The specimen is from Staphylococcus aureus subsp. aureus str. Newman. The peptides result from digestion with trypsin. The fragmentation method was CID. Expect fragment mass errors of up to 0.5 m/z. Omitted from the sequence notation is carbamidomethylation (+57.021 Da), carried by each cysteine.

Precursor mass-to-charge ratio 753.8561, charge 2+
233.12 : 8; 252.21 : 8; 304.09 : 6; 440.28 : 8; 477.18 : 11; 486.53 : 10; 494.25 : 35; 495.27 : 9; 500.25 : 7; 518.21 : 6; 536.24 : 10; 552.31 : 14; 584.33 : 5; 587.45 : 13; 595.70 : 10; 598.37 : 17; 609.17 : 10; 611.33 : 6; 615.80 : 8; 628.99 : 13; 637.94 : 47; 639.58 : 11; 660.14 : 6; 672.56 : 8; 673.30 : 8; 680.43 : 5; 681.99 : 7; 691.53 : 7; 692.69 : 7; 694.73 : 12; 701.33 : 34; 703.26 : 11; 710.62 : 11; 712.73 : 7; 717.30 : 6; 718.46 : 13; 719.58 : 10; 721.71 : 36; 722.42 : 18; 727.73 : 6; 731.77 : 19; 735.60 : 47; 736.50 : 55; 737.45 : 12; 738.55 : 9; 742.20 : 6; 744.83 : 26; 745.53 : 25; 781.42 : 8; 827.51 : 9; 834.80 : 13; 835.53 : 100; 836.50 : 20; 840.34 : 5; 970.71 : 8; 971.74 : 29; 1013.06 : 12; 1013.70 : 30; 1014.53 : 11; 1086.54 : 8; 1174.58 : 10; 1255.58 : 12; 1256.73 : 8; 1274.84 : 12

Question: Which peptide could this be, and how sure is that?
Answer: TMTSDK(+8.01)PEDNQPK(+8.01)
P(correct): 99%

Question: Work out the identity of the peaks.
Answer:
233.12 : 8 b2; 252.21 : 8 y2; 304.09 : 6 ?; 440.28 : 8 ?; 477.18 : 11 ?; 486.53 : 10 y8++; 494.25 : 35 y4; 495.27 : 9 y4 13C; 500.25 : 7 ?; 518.21 : 6 b5-H2O; 536.24 : 10 b5; 552.31 : 14 ?; 584.33 : 5 ?; 587.45 : 13 y10++; 595.70 : 10 ?; 598.37 : 17 ?; 609.17 : 10 y5; 611.33 : 6 ?; 615.80 : 8 ?; 628.99 : 13 ?; 637.94 : 47 y11++; 639.58 : 11 ?; 660.14 : 6 ?; 672.56 : 8 b6; 673.30 : 8 ?; 680.43 : 5 ?; 681.99 : 7 ?; 691.53 : 7 ?; 692.69 : 7 ?; 694.73 : 12 ?; 701.33 : 34 ?; 703.26 : 11 ?; 710.62 : 11 ?; 712.73 : 7 ?; 717.30 : 6 ?; 718.46 : 13 ?; 719.58 : 10 ?; 721.71 : 36 ?; 722.42 : 18 ?; 727.73 : 6 ?; 731.77 : 19 ?; 735.60 : 47 ?; 736.50 : 55 ?; 737.45 : 12 ?; 738.55 : 9 ?; 742.20 : 6 ?; 744.83 : 26 prec-H2O++; 745.53 : 25 ?; 781.42 : 8 ?; 827.51 : 9 ?; 834.80 : 13 ?; 835.53 : 100 y7; 836.50 : 20 y7 13C; 840.34 : 5 ?; 970.71 : 8 ?; 971.74 : 29 y8; 1013.06 : 12 ?; 1013.70 : 30 b9; 1014.53 : 11 b9 13C; 1086.54 : 8 y9; 1174.58 : 10 ?; 1255.58 : 12 b11; 1256.73 : 8 b11 13C; 1274.84 : 12 y11

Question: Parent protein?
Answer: Lytic regulatory protein (NWMN_2051, A0A0H3KE71), residues 351 to 363.

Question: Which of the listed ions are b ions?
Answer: b2, b5, b6, b9 and b11.

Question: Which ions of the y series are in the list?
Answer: y2, y4, y5, y7, y8, y9, y10 and y11.